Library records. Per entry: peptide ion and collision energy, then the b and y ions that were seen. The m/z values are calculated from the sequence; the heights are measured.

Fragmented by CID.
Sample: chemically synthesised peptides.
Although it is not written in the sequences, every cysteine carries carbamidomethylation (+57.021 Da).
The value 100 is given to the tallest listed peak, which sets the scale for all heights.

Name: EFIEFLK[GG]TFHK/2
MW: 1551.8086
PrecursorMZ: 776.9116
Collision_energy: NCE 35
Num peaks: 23
277.118 20 b2
284.172 13 y2
387.716 4 y5²⁺
390.202 24 b3
431.240 20 y3
444.259 3 y6²⁺
517.793 20 y7²⁺
519.245 14 b4
532.288 76 y4
582.314 25 y8²⁺
638.856 66 y9²⁺
666.313 19 b5
703.859 10 b10²⁺
712.390 26 y10²⁺
779.397 5 b6
887.510 91 y6
1021.535 24 b7
1034.578 100 y7
1122.583 8 b8
1163.621 66 y8
1269.651 8 b9
1276.705 13 y9
1406.710 24 b10

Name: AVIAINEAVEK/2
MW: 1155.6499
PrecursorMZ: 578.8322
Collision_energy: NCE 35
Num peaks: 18
171.113 3 b2
276.155 7 y2
284.197 17 b3
355.234 24 b4
375.224 12 y3
401.719 1 y7²⁺
446.261 8 y4
468.318 18 b5
493.779 100 y9²⁺
543.314 1 y10²⁺
689.346 41 y6
711.404 5 b7
782.441 8 b8
802.430 38 y7
873.468 46 y8
881.509 7 b9
986.552 25 y9
1010.552 5 b10

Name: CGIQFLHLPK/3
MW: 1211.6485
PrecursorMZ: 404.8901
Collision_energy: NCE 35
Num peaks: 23
147.113 8 y1
218.059 13 b2
244.166 22 y2
247.658 17 y4²⁺
304.200 42 y5²⁺
331.143 28 b3
357.250 24 y3
377.734 51 y6²⁺
428.710 24 b7²⁺
441.763 53 y7²⁺
459.202 12 b4
485.252 21 b8²⁺
494.309 43 y4
498.305 57 y8²⁺
526.816 100 y9²⁺
533.779 11 b9²⁺
606.270 24 b5
607.393 20 y5
719.354 5 b6
754.461 12 y6
856.413 3 b7
882.520 1 y7
969.497 4 b8

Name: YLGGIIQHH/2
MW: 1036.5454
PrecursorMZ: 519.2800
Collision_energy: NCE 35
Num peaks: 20
156.077 6 y1
277.155 21 b2
293.136 4 y2
324.185 2 y5²⁺
334.176 5 b3
352.696 2 y6²⁺
381.206 55 y7²⁺
391.198 8 b4
421.194 9 y3
437.748 20 y8²⁺
441.745 2 b8²⁺
504.282 19 b5
534.278 38 y4
617.366 5 b6
647.362 8 y5
704.384 11 y6
745.424 2 b7
761.405 100 y7
874.489 2 y8
882.483 9 b8

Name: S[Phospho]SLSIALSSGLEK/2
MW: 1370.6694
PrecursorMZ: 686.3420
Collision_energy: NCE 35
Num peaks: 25
255.038 1 b2
276.155 4 y2
310.666 1 y6²⁺
367.208 2 y7²⁺
368.122 24 b3
389.239 4 y3
446.261 17 y4
455.154 8 b4
459.269 50 y9²⁺
502.785 3 y10²⁺
533.293 29 y5
559.327 13 y11²⁺
568.238 8 b5
620.325 62 y6
639.275 9 b6
733.409 38 y7
752.359 7 b7
804.446 100 y8
839.391 2 b8
917.530 22 y9
926.423 2 b9
1004.562 32 y10
1096.529 1 b11
1117.646 2 y11
1225.571 5 b12

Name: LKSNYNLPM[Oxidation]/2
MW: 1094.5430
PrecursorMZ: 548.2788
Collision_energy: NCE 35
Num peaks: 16
166.053 4 y1
242.186 5 b2
263.106 100 y2
376.190 23 y3
417.229 1 b7²⁺
443.261 5 b4
465.756 5 b8²⁺
490.233 11 y4
491.737 3 y8²⁺
606.325 13 b5
653.296 5 y5
720.367 14 b6
767.339 1 y6
833.452 93 b7
854.371 11 y7
930.504 5 b8

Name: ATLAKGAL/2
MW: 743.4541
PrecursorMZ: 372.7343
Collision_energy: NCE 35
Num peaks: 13
132.102 3 y1
173.092 35 b2
260.160 2 y3
286.176 2 b3
286.692 18 y6²⁺
337.216 7 y7²⁺
357.213 7 b4
388.255 6 y4
459.293 37 y5
485.308 3 b5
572.377 100 y6
613.367 10 b7
673.424 2 y7

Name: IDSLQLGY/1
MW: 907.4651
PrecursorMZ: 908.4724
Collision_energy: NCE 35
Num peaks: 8
316.150 17 b3
352.187 1 y3
429.234 20 b4
480.245 19 y4
557.293 39 b5
593.329 6 y5
670.377 100 b6
727.398 59 b7

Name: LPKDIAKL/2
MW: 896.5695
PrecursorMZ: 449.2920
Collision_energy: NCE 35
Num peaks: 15
211.144 5 b2
260.197 7 y2
331.234 3 y3
339.239 3 b3
344.224 31 y6²⁺
383.745 32 b7²⁺
392.750 100 y7²⁺
444.318 1 y4
454.266 2 b4
559.345 10 y5
567.350 3 b5
638.387 25 b6
687.440 15 y6
766.482 4 b7
784.493 13 y7